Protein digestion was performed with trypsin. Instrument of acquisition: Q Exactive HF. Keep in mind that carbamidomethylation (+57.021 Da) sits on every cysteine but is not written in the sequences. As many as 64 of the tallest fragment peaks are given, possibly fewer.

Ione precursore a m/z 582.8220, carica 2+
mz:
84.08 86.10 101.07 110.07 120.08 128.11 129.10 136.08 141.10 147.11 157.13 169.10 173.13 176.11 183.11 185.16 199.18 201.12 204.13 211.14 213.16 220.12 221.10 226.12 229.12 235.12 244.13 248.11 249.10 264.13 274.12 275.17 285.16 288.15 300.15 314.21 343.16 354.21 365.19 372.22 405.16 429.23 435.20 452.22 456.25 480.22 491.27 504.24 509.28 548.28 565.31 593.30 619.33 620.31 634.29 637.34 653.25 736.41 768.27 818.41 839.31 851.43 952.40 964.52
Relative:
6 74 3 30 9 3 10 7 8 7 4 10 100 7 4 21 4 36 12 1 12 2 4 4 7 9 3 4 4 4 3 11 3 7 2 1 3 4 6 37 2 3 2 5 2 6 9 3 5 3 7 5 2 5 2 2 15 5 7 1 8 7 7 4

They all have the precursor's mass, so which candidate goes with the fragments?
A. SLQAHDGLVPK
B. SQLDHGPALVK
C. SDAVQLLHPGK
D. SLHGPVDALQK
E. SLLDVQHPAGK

E = SLLDVQHPAGK.

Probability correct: 0.99
Fragment assignments:
mz,ion
147.11,y1
204.13,y2
275.17,y3
372.22,y4
509.28,y5
637.34,y6
736.41,y7
851.43,y8
964.52,y9
201.12,b2
314.21,b3
429.23,b4
129.10,y1-18
354.21,y4-18
620.31,y6-17
183.11,b2-18
173.13,a2
141.10,internal PA-28
169.10,internal PA
226.12,internal PAG
229.12,internal LD
235.12,internal HP
343.16,internal DVQ
365.19,internal VQH
456.25,internal LDVQ
480.22,internal DVQH
84.08,immonium K-17
86.10,immonium L/I
101.07,immonium Q
110.07,immonium H